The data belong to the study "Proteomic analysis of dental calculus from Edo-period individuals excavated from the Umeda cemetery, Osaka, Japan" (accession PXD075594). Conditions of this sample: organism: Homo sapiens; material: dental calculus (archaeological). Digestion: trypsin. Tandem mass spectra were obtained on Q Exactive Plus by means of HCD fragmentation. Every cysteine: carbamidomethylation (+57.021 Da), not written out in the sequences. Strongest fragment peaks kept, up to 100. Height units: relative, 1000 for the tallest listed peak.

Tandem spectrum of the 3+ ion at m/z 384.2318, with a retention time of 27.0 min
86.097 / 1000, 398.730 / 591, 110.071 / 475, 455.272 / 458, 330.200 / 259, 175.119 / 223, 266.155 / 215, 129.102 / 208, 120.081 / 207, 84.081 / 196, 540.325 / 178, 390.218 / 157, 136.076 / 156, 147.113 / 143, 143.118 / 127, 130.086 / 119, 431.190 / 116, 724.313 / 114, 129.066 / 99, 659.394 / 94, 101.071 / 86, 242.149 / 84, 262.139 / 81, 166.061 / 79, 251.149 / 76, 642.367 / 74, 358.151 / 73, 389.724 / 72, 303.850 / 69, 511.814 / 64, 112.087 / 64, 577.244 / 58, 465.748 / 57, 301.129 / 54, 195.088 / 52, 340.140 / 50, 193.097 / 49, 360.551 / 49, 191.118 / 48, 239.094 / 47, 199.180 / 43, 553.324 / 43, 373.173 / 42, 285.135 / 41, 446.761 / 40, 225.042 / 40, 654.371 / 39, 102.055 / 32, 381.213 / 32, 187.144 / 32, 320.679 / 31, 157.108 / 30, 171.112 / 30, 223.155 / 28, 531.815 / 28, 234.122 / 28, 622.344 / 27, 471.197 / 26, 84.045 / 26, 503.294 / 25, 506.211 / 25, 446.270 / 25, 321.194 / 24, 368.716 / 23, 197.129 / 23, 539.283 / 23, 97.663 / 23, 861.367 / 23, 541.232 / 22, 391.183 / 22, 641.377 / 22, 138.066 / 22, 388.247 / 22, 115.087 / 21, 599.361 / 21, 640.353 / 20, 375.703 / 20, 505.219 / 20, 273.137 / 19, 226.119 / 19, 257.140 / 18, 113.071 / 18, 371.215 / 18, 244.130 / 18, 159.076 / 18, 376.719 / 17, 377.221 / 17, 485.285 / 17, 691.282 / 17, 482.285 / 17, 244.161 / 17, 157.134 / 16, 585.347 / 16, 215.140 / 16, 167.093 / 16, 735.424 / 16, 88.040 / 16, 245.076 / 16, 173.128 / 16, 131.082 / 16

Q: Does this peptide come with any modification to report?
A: No, there is none to report.

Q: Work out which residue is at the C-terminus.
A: Arginine, i.e. R.

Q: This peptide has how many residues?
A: Residue count: 11.

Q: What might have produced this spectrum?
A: AGIIHGTIGRR
How sure: 99%

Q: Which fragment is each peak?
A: 86.097: immonium L/I; 101.071: a2; 110.071: immonium H; 112.087: immonium R-NH3; 129.066: b2; 131.082: internal GT-CO; 143.118: internal GI-CO; 157.108: y1-H2O; 159.076: internal GT; 167.093: internal HG-CO; 171.112: internal GI; 175.119: y1; 187.144: internal TI-CO; 195.088: internal HG; 197.129: internal TI-H2O; 215.140: internal TI; 223.155: internal IH-CO; 242.149: b3; 251.149: internal IH; 266.155: b6-H2O^2; 303.850: y8^3; 321.194: y6-H2O^2; 330.200: y6^2; 360.551: y10^3; 371.215: y3-NH3; 389.724: y7-H2O^2; 390.218: y7-NH3^2; 398.730: y7^2; 446.270: y8-H2O^2; 446.761: y8-NH3^2; 455.272: y8^2; 511.814: y9^2; 531.815: y10-NH3^2; 540.325: y10^2; 585.347: y5-NH3; 641.377: y6-H2O; 642.367: y6-NH3; 659.394: y6